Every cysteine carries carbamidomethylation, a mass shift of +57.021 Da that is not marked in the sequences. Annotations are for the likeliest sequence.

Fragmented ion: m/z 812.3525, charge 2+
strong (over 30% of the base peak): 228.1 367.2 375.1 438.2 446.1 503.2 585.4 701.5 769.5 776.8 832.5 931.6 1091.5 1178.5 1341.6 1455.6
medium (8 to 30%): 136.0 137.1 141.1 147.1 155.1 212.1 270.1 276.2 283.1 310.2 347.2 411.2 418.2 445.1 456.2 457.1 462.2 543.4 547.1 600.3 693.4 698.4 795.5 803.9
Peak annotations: 155.1 (y1), 270.1 (y2), 456.2 (y3), 543.4 (y4), 600.3 (y5), 701.5 (y6), 832.5 (y7), 931.6 (y8), 1091.5 (y9), 1178.5 (y10), 1341.6 (y11), 1455.6 (y12), 776.8 (y13^2), 283.1 (b3), 446.1 (b4), 693.4 (b6), 141.1 (a2), 418.2 (a4), 136.0 (immonium Y)
ID: APNYSCVMTGSWDK(+8) [very high, 99%]
Elemental formula: C63[13C]6H102N16[15N]2O23S2 | Monoisotopic mass: 1622.6949 Da | Mass error: -2.7 ppm | Share of listed intensity explained: 50% | Bond coverage: 13 of 13 | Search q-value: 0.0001 | Taxon: Homo sapiens | Precursor neutral mass: 1622.690 Da

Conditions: The origin of the sample is Homo sapiens. Recorded for this sample: strain: HEK293 Flp-In T-REx; material: whole cell lysate; medium: SILAC DMEM high glucose with 10% dialyzed FBS; time: 72 h after siRNA transfection; silac mix: TRABD siRNA versus non-targeting siRNA. Peptides were produced with trypsin as the protease. Which instrument and fragmentation? Orbitrap Ascend and HCD. Expect fragment mass errors of up to 0.5 m/z.